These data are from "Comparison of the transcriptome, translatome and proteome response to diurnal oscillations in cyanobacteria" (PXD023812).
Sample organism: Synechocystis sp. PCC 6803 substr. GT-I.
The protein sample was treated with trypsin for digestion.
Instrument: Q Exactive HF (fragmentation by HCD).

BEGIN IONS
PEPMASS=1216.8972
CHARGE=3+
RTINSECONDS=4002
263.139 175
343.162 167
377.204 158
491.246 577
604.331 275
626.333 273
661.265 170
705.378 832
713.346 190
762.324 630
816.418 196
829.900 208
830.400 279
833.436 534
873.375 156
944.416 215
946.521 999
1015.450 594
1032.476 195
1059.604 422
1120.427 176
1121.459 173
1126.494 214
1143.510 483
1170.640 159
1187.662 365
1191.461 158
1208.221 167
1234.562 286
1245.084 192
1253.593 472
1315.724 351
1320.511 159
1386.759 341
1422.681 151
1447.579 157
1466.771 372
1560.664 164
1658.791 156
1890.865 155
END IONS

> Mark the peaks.
y3 at 377.204 | y4 at 491.246 | y5 at 604.331 | y6 at 705.378 | y7 at 833.436 | y8 at 946.521 | y9 at 1059.604 | y10 at 1187.662 | y11 at 1315.724 | y12 at 1386.759 | y21++ at 1253.593 | b3 at 343.162 | b6 at 713.346 | b7 at 873.375 | b8 at 944.416 | b9 at 1015.450 | b10 at 1143.510 | y7-NH3 at 816.418 | y10-NH3 at 1170.640 | y21-NH3++ at 1245.084 | b10-NH3 at 1126.494 | int PDFWD at 661.265

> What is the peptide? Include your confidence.
VQDLEQC[Carbamidomethyl]AAQPDFWDDTDQAQQILQTLNETK (prob. 99%)